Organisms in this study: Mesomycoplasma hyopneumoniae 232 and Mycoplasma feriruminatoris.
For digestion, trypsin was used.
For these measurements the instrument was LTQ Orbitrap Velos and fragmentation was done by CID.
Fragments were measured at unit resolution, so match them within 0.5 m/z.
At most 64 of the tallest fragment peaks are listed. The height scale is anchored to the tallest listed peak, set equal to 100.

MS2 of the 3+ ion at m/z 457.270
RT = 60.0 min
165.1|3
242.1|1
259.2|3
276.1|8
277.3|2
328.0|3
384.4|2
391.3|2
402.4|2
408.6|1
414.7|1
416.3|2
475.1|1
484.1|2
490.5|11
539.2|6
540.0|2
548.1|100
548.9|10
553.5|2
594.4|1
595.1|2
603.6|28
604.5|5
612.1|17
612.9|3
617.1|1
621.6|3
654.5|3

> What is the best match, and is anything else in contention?
FQDVLLTHLRK
Posterior probability: 0.99

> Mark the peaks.
259.2: b2-NH3, 276.1: b2, 328.0: y5^2, 384.4: y6^2, 416.3: y3, 490.5: y8^2, 548.1: y9^2, 553.5: y4, 612.1: y10^2, 654.5: y5

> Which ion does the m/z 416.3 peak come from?
The ion observed at m/z 416.3 is y3. It represents the last 3 residues (LRK), charge 1+.